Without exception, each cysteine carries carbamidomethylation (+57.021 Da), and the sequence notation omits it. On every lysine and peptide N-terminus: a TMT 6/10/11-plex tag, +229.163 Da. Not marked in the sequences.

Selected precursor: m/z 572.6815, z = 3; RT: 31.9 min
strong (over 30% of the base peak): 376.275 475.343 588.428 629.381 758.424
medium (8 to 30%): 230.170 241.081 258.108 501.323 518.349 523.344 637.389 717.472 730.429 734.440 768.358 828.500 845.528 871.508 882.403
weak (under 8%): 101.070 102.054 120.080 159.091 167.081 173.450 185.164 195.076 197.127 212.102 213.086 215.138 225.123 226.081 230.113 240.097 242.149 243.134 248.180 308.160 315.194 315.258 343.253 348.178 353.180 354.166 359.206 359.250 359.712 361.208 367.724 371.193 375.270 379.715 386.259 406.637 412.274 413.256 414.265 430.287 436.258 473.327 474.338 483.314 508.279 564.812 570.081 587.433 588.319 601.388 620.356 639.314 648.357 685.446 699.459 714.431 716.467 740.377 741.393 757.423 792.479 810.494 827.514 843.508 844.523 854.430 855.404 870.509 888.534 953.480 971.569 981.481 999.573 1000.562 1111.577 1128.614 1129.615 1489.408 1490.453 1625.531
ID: LSAQELQELVK
Chance of being right: 0.99
Not ruled out: n/a
Chemical formula: C71[13C]8H136N16[15N]2O23
Theoretical neutral mass: 1715.0235 Da
Error: -0.5 ppm
Explained intensity: 72%
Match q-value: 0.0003
Observed mass: 1715.023 Da
Residues whose order the peaks leave open: none
Ions assigned: 376.275 (y1), 475.343 (y2), 588.428 (y3), 717.472 (y4), 845.528 (y5), 343.253 (b1), 430.287 (b2), 501.323 (b3), 629.381 (b4), 758.424 (b5), 871.508 (b6), 999.573 (b7), 1128.614 (b8), 359.250 (y1-NH3), 699.459 (y4-H2O), 827.514 (y5-H2O), 828.500 (y5-NH3), 414.265 (y5-H2O(2+)), 412.274 (b2-H2O), 483.314 (b3-H2O), 741.393 (b5-NH3), 1111.577 (b8-NH3), 315.258 (a1), 473.327 (a3), 601.388 (a4), 730.429 (a5), 843.508 (a6), 971.569 (a7), 215.138 (int. EL-CO), 225.123 (int. EL-H2O), 230.113 (int. QE-CO), 240.097 (int. QE-H2O), 242.149 (int. LQ), 243.134 (int. EL), 258.108 (int. QE), 353.180 (int. QEL-H2O), 371.193 (int. QEL), 101.070 (Imm-Q), 102.054 (Imm-E), 230.170 (whole tag), 1129.615 (b8+i)
Likely also present: MFMENVPNFK/3 at m/z 572.31, with 508.279 (b2), 523.344 (y2), 637.389 (y3), 639.314 (b3), 734.440 (y4), 768.358 (b4), 882.403 (b5)

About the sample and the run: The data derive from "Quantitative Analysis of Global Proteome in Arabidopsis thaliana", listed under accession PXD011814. Sample origin: Arabidopsis thaliana. Sample conditions: material: seedling. Digestion of the proteins employed trypsin. MS/MS on Q Exactive, fragmentation by HCD.